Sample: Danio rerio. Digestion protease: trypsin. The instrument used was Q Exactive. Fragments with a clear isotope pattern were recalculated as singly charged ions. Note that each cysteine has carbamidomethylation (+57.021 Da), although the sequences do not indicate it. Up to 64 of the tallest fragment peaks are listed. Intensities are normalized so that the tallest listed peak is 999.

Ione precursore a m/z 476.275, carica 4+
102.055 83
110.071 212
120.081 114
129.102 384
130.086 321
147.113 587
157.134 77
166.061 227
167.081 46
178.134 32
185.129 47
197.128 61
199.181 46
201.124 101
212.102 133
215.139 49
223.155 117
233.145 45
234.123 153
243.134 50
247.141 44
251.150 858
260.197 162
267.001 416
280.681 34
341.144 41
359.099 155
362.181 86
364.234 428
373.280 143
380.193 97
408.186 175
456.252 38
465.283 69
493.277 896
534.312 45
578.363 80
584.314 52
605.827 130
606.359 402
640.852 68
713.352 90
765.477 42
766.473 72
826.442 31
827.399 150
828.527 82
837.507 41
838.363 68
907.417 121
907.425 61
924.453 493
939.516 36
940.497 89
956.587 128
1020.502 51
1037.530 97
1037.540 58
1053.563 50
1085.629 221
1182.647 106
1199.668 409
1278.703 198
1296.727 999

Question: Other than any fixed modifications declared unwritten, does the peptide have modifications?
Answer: No, there is none to report.

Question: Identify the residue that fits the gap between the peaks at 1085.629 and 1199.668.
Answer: The spacing comes out at 114.039. That corresponds to asparagine (N), residue mass 114.043.

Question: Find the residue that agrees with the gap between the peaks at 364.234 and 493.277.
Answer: The interval measures 129.043 and matches glutamate (E), residue mass 129.043.

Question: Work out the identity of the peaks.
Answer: 147.11 y1 +K; 260.20 y2 +L; 373.28 y3 +I; 828.53 y7; 956.59 y8 +Q; 1085.63 y9 +E; 1199.67 y10 +N; 1296.73 y11 +P; 251.15 b2 +IH; 364.23 b3 +I; 493.28 b4 +E; 247.14 b4++; 606.36 b5 +L; 129.10 y1-H2O; 130.09 y1-NH3; 534.31 y9-H2O++; 1182.65 y10-NH3; 1278.70 y11-H2O; 223.16 a2; 465.28 a4; 578.36 a5; 212.10 internal PN; 215.14 internal IE-CO; 243.13 internal IE; 341.14 internal PNE; 362.18 internal HIE-H2O; 380.19 internal HIE; 456.25 internal ARLD; 102.06 Imm-E; 110.07 Imm-H

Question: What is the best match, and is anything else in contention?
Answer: IHIELPNEQARLDILK [confident, 99%]

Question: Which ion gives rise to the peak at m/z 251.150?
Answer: m/z: 251.150 | Ion: b2 | Description: the first 2 residues (IH), charge 1+

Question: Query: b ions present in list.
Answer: b2, b3, b4 and b5.